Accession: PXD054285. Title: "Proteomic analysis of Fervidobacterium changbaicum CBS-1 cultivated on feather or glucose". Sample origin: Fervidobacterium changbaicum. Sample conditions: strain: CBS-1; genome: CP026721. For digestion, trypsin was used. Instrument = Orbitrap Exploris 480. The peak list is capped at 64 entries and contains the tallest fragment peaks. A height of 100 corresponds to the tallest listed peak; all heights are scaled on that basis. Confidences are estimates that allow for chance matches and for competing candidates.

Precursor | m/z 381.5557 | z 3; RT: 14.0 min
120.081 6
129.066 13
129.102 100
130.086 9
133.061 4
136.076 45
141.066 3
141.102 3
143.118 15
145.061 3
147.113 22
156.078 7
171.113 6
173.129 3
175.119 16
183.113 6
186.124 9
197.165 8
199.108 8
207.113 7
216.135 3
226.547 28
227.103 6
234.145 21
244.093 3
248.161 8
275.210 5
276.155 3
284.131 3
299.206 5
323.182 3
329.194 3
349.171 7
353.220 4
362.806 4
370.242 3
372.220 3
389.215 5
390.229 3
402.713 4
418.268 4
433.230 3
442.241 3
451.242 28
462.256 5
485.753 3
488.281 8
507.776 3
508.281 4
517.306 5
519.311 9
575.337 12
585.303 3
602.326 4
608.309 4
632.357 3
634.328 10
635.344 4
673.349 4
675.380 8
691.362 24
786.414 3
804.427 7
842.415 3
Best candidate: KLPEGTKVDR
Probability correct: 90%
PTMs: none; Precursor error: -0.2 ppm; Intensity explained: 15%; Bond coverage: 7 of 9; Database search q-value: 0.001; Protein: LuxR family transcriptional regulator (CBS1_07530, A0ABX5QSV3); Neutral mass: 1141.645 Da
Annotation:
- 175.119: y1
- 389.215: y3
- 517.306: y4
- 675.380: y6
- 804.427: y7
- 402.713: y7²⁺
- 451.242: y8²⁺
- 507.776: y9²⁺
- 786.414: y7-H2O
- 442.241: y8-H2O²⁺
- 508.281: b5-NH3